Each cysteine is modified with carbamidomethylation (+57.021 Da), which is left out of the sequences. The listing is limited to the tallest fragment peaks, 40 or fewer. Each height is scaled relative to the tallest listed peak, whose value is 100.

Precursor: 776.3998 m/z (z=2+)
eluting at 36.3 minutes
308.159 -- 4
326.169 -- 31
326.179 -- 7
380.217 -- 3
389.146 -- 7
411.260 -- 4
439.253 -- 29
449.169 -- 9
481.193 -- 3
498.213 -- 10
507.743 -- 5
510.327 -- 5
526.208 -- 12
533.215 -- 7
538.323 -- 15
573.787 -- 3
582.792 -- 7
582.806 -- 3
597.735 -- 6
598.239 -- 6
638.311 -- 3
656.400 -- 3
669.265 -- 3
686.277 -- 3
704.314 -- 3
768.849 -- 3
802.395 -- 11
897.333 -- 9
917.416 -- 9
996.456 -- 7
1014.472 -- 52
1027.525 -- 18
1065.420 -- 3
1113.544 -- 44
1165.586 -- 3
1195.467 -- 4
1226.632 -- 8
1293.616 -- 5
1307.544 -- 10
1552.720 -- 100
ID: DPIIVPDNNYVHR, 0.90
Theoretical neutral mass: 1550.7841 Da
Intensity explained: 47%
Observed mass: 1550.785 Da
Order taken from the database: D1-I3, N8-R13
Peaks accounted for: {"b3-H2O": 308.159, "b3": 326.169, "a4": 411.260, "b4": 439.253, "y8++": 507.743, "a5": 510.327, "b5": 538.323, "y6": 802.395, "y7": 917.416, "y8-H2O": 996.456, "y8": 1014.472, "y9": 1113.544, "y10": 1226.632}

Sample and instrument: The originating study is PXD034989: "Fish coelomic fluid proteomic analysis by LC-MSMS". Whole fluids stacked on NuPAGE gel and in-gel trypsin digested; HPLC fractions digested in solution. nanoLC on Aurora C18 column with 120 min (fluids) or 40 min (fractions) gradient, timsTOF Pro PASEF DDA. Digestion was done with trypsin. Which instrument? timsTOF Pro.